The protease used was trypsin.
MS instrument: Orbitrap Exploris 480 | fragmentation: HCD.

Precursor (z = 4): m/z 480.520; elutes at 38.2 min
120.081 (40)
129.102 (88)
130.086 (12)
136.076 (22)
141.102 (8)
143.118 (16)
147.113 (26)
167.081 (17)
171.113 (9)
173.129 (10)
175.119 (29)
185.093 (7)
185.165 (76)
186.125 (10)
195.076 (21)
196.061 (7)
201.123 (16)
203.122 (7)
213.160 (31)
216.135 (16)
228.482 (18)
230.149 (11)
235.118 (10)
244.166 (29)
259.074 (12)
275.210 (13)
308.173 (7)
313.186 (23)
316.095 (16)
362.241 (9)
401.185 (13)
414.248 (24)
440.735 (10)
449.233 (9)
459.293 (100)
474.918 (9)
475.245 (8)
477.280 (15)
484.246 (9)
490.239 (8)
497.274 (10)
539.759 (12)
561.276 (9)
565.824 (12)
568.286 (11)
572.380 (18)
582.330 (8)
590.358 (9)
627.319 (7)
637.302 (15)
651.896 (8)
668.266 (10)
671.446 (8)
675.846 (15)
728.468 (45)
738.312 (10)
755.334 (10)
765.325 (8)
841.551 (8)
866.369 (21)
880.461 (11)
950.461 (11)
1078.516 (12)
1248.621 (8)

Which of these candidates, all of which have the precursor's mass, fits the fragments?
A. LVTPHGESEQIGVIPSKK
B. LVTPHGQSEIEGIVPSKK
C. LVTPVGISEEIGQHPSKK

Answer: A

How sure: 99%
Peak identities: y1-H2O 129.102 | y1-NH3 130.086 | y1 147.113 | a2 185.165 | b2 213.160 | y4²⁺ 230.149 | y2 275.210 | internal PSK 313.186 | y3 362.241 | y4 459.293 | b10²⁺ 539.759 | y5 572.380 | y6 671.446 | y7 728.468 | y8 841.551 | b9 950.461 | b10 1078.516 | b12 1248.621